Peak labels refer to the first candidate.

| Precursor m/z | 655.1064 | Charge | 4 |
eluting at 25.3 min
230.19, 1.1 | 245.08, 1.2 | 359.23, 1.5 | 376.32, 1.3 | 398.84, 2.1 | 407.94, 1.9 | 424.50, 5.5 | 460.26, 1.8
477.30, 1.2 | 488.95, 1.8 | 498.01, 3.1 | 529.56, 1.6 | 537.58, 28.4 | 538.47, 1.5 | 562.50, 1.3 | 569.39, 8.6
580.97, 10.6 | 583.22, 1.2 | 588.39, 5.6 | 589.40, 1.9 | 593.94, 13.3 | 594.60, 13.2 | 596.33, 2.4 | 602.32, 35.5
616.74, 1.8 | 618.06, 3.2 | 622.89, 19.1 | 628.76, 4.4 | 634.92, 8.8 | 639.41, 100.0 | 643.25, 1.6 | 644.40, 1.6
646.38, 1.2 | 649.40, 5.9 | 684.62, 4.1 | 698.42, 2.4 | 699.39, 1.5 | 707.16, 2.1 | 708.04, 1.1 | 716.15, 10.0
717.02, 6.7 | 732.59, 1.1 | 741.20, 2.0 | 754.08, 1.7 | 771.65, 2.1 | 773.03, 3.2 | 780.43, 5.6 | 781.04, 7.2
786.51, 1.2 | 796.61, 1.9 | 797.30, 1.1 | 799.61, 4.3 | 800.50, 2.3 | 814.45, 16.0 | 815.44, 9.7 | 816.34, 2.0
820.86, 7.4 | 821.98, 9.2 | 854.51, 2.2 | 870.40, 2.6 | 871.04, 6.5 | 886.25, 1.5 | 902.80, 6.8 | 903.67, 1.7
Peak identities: 424.50 -> y3++ | 537.58 -> y5++ | 588.39 -> b3 | 589.40 -> b3 iso1 | 593.94 -> y6++ | 594.60 -> b8++ | 602.32 -> y11+++ | 639.41 -> y12-H2O+++ or y12-NH3+++ | 716.15 -> y8++ | 773.03 -> b11++ | 780.43 -> y9++ | 814.45 -> b5 | 815.44 -> b5 iso1
Leading candidate: ETK[+229.1629]PEPM[+15.9949]EEDLPENK[+229.1629]K[+229.1629]
Probability correct: 99%
Elemental formula: C105[13C]12H192N23[15N]3O38S | Theoretical neutral mass: 2616.3925 Da | Share of listed intensity explained: 59% | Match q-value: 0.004

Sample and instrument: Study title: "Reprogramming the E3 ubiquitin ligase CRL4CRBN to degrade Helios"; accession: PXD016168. The sample was prepared from Homo sapiens. Digestion enzyme: trypsin. Fragmentation: CID; instrument: Orbitrap Fusion Lumos. Fragment masses are of low resolution, good to about 0.5 m/z.